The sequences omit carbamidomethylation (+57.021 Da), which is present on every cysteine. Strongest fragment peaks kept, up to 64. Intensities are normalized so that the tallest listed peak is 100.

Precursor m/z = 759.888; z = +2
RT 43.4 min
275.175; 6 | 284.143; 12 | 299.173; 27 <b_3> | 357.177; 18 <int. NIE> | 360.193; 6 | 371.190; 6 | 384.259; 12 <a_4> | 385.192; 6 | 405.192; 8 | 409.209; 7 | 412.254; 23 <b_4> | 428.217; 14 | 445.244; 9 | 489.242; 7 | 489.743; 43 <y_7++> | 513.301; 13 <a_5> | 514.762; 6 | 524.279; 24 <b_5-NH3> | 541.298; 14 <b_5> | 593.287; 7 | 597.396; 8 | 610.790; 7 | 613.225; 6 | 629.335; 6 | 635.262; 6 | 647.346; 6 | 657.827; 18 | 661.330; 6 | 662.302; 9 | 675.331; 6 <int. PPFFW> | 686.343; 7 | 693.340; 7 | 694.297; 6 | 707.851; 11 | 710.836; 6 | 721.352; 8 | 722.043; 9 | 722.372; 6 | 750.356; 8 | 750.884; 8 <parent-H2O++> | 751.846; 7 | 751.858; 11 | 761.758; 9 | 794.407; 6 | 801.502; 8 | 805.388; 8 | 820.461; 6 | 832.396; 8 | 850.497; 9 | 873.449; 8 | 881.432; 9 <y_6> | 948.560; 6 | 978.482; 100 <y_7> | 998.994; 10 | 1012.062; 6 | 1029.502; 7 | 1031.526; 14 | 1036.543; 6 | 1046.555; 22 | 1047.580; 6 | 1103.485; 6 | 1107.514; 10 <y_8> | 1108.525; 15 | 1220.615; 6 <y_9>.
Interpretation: ALNIEPPFFWER
Estimated confidence: 90%
Calculated monoisotopic mass: 1517.7667 Da
Intensity explained: 44%
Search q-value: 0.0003
Residues the ladder does not order: A1-N3, P7-R12

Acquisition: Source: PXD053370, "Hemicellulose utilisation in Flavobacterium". The sample under study is from Flavobacterium sp. F52. The proteins were cleaved with trypsin. Acquired on Orbitrap Fusion.